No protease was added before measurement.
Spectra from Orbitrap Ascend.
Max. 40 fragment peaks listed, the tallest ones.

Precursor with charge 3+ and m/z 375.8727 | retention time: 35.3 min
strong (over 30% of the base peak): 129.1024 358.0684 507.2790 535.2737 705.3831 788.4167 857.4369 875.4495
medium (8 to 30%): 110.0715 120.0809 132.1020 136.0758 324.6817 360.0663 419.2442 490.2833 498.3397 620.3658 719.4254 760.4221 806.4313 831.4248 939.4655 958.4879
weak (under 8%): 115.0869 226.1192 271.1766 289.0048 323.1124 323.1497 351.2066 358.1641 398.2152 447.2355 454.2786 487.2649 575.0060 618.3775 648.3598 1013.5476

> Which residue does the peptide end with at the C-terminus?
That is leucine or isoleucine (L/I).

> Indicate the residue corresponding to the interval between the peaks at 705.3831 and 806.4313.
Gap of 101.0482 observed, consistent with residue mass 101.0477 for threonine (T).

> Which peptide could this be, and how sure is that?
RPGSHLGTSTL [very strong, 99%]

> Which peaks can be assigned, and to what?
Imm-H at 110.0715, y1 at 132.1020, b6^2 at 324.6817, b4 at 398.2152, b9^2 at 447.2355, a5 at 507.2790, b5 at 535.2737, a6 at 620.3658, b6 at 648.3598, b7 at 705.3831, b8-H2O at 788.4167, b8 at 806.4313, b9-H2O at 875.4495

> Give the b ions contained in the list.
b4, b5, b6, b7, b8 and b9.

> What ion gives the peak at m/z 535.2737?
m/z 535.2737 = b5; the first 5 residues (RPGSH), charge 1+.

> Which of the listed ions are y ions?
y1.